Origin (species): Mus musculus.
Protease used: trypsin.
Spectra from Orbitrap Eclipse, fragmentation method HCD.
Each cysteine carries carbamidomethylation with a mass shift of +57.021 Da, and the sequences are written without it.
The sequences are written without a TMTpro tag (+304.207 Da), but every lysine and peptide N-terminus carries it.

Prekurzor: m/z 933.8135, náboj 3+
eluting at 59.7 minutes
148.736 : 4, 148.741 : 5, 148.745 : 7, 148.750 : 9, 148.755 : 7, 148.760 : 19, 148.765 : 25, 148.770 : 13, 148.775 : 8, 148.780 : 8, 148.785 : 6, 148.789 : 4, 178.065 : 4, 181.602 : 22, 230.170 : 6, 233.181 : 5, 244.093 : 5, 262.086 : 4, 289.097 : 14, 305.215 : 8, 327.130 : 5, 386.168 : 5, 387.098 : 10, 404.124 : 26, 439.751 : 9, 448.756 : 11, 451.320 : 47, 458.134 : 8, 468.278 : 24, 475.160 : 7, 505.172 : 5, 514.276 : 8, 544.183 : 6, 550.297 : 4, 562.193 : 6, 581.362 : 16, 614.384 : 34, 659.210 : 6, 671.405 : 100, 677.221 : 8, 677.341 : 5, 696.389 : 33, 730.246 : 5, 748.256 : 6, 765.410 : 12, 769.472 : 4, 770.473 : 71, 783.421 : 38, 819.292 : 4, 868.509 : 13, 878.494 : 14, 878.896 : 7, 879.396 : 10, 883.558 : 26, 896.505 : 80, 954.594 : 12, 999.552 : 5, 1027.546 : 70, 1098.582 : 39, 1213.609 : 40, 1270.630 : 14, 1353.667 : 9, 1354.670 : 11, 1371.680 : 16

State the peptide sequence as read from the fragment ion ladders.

The neutral mass of the precursor (m/z 933.8135, 3+) is 2798.419 Da.

y series, C-terminal residue first, counted from water plus a proton (19.018):
y1 451.320: +432.302 = K(+304.21)
y2 614.384: +163.064 = Y
y3 671.405: +57.021 = G
y4 770.473: +99.068 = V
y5 883.558: +113.085 = L/I
y6 954.594: +71.036 = A
Step from the final y ion to the whole peptide (MH+): 1844.83 = a gap of unknown composition

b fragments, read from the N-terminus, starting with one proton (1.007):
b1 468.278: +467.271 = Y with the terminal +304.21
b2 581.362: +113.084 = L/I
b3 696.389: +115.027 = D
b4 783.421: +87.032 = S
b5 896.505: +113.084 = L/I
b6 1027.546: +131.041 = M
b7 1098.582: +71.036 = A
b8 1213.609: +115.027 = D
b9 1270.630: +57.021 = G
b10 1371.680: +101.050 = T

The complement of y 954.594 lies 474.16 from b 1371.680: a gap of unknown composition

Combined: YLDSLMADGT<gap 474.16>ALVGYK. These steps give only the mass of each gap. Each L may be isoleucine.

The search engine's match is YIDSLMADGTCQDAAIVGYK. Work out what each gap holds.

The gap of 474.16 is C[Carbamidomethyl]QDA, calculated 474.153.
The peptide's calculated mass is 2798.412 Da.

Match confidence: near certain
Fragment matches:
y3 671.405
b5 896.505
y4 770.473
b6 1027.546
y1 451.320
b8 1213.609
b7 1098.582
b4 783.421
y2 614.384
b3 696.389
internal CQD 404.124
y5 883.558
b1 468.278
b10 1371.680
b2 581.362
b5-H2O 878.494
internal CQ 289.097
b9 1270.630
a5 868.509
y6 954.594
b10-H2O 13C 1354.670
b10-H2O 1353.667
tag ion 305.215
internal CQDA 475.160
internal QD 244.093
internal TCQD 505.172
a6 999.552
internal QDAA 386.168
internal TC 262.086